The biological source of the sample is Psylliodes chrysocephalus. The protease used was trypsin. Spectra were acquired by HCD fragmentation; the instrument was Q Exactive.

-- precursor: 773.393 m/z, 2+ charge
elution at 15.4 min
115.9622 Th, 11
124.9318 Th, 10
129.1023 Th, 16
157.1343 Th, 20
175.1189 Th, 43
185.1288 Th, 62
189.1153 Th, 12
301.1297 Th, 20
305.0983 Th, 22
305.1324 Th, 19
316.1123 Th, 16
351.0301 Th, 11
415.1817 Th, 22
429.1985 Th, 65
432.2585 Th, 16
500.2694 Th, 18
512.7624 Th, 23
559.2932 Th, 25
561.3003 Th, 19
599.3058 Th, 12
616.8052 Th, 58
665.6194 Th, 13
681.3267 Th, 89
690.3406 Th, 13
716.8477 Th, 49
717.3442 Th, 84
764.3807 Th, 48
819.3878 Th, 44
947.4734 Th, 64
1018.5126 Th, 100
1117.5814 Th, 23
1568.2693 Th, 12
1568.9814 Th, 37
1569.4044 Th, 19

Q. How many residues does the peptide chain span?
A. Residues: 13.

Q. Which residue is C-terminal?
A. R = arginine.

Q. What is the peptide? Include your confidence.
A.
#1 IAEDVAKEEEKER (99%)

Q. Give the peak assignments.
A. a2 = 157.13, y1 = 175.12, b2 = 185.13, int(AED) = 316.11, int(AEDV) = 415.18, b4 = 429.20, y3 = 432.26, y9++ = 559.29, y4 = 561.30, b6 = 599.31, y10++ = 616.81, y11++ = 681.33, y5 = 690.34, y12++ = 716.85, y12++ 13C = 717.34, parent-H2O++ = 764.38, y6 = 819.39, y7 = 947.47, y8 = 1018.51, y9 = 1117.58

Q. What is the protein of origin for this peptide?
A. Ferritin (PSYICH_LOCUS2826, A0A9P0CJ53), residues 121 to 133.

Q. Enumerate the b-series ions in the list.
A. b2, b4 and b6.

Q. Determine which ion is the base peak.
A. The peak at m/z 1018.5126 is the ion y8, which here means the last 8 residues (AKEEEKER), charge 1+.

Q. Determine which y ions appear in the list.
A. y1, y3, y4, y5, y6, y7, y8, y9, y10, y11 and y12.